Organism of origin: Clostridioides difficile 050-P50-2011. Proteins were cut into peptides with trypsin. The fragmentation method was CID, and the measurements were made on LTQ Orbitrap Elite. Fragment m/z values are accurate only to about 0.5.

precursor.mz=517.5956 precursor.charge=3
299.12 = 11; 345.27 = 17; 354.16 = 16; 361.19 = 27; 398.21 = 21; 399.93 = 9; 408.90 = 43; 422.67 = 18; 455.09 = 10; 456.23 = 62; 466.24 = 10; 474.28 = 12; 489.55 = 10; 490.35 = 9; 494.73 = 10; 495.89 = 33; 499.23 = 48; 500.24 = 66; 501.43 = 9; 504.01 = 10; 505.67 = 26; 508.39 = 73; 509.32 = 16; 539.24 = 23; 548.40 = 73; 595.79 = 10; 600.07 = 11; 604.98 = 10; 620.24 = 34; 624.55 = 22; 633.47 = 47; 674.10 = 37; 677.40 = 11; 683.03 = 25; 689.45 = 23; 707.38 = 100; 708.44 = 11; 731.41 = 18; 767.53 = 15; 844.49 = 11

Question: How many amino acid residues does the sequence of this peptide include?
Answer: 16 residues in total.

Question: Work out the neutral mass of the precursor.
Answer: 1549.765 Da [(m/z − 1.00728) × 3].

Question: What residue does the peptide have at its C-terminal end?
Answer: K, lysine.

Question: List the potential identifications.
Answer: ADVGIAM(+15.99)GISGTEVSK, probability 0.99

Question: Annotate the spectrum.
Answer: 707.38 y7, 548.40 y11²⁺, 456.23 b5, 633.47 y13²⁺, 674.10 b7 or y14-H2O²⁺, 620.24 y6, 683.03 y14²⁺, 731.41 b8, 422.67 b9²⁺, 354.16 y7²⁺, 708.44 y7 M+1, 844.49 b9, 604.98 y12²⁺, 466.24 b10²⁺, 494.73 b11²⁺

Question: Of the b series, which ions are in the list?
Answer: b5, b8, b9, b10 and b11.

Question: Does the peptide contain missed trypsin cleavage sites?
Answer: There are none.